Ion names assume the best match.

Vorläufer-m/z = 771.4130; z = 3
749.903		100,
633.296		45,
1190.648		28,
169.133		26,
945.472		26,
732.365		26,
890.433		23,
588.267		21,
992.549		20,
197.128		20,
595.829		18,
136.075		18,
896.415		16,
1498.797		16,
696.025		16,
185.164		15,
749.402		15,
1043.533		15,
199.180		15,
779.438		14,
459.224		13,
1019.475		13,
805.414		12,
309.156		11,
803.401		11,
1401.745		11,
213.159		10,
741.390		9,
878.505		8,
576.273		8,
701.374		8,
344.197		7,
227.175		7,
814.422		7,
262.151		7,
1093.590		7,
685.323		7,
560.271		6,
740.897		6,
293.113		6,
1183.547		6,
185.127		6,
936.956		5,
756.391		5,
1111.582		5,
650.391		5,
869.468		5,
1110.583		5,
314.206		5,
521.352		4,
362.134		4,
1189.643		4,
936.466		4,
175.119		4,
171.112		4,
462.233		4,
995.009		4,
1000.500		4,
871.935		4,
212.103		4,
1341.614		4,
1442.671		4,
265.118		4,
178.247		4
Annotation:
m/z 169.133: int PV-CO
m/z 185.127: y(1)
m/z 197.128: int PV
m/z 199.180: a(2)
m/z 212.103: int PN
m/z 227.175: b(2)
m/z 309.156: int PPN
m/z 344.197: int PVF
m/z 459.224: int PVFD
m/z 521.352: y(4)
m/z 588.267: int PVFDE
m/z 595.829: y(10) 2+
m/z 650.391: y(5)
m/z 685.323: int PVFDEP
m/z 696.025: y(18) 3+
m/z 701.374: y(12) 2+
m/z 740.897: y(13)-H2O 2+
m/z 741.390: y(13)-NH3 2+
m/z 749.903: y(13) 2+
m/z 779.438: y(6)
m/z 805.414: y(14)-H2O 2+
m/z 871.935: y(15) 2+
m/z 878.505: y(7)
m/z 936.466: y(16)-H2O 2+
m/z 936.956: y(16)-NH3 2+
m/z 945.472: y(16) 2+
m/z 992.549: y(8)
m/z 995.009: y(17) 2+
m/z 1043.533: y(18) 2+
m/z 1093.590: y(9)
m/z 1190.648: y(10)
m/z 1401.745: y(12)
m/z 1498.797: y(13)
Top candidate: ILPVFDEPPNPTNVEESLK(+8.01)R(+10.01) (0.99)
Elemental formula: C91[13C]12H164N20[15N]6O33
Precursor mass error: -0.3 ppm
Intensity explained: 62%
Backbone bonds with an ion: 14 of 19
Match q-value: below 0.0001
Protein: Tropomodulin-3 (TMOD3, Q9NYL9)
Location: 173-192
Taxon: Homo sapiens
Neutral mass: 2311.217 Da
Order taken from the database: D6-E7, P9-N10, S17-K19

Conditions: The material is from Homo sapiens. Digestion protease: trypsin. Instrument = Orbitrap Fusion Lumos; fragmentation = HCD.